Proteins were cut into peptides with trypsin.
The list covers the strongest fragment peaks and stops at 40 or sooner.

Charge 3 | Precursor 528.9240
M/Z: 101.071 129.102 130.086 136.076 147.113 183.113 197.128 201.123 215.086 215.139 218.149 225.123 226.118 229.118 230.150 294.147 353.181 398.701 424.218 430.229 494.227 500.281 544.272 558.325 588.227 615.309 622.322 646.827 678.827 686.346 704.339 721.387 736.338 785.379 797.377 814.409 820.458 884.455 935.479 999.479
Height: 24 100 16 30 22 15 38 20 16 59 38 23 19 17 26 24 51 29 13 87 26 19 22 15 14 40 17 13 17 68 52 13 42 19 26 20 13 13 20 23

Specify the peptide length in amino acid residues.
The peptide is 13 residues long.

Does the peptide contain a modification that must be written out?
Yep: oxidation on M12.

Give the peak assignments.
  147.113 y1 +K
  294.147 y2 +M[Oxidation]
  494.227 y4 +AE
  622.322 y5 +K
  785.379 y6 +Y
  884.455 y7 +V
  999.479 y8 +D
  678.827 y11^2 +DNK
  736.338 y12^2 +D
  229.118 b2 +ID
  129.102 y1-H2O
  130.086 y1-NH3
  230.150 y2-CH4SO
  430.229 y4-CH4SO
  558.325 y5-CH4SO
  721.387 y6-CH4SO
  820.458 y7-CH4SO
  935.479 y8-CH4SO
  646.827 y11-CH4SO^2
  704.339 y12-CH4SO^2
  201.123 a2
  136.076 immonium Y

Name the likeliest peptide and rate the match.
IDDNKDVYKAEM[Oxidation]K
Certainty: 99%

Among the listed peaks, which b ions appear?
b2.

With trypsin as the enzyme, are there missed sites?
The count is 2, after K5 and K9.

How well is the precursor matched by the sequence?
Error in ppm: 0.0 (calculated m/z 528.9240).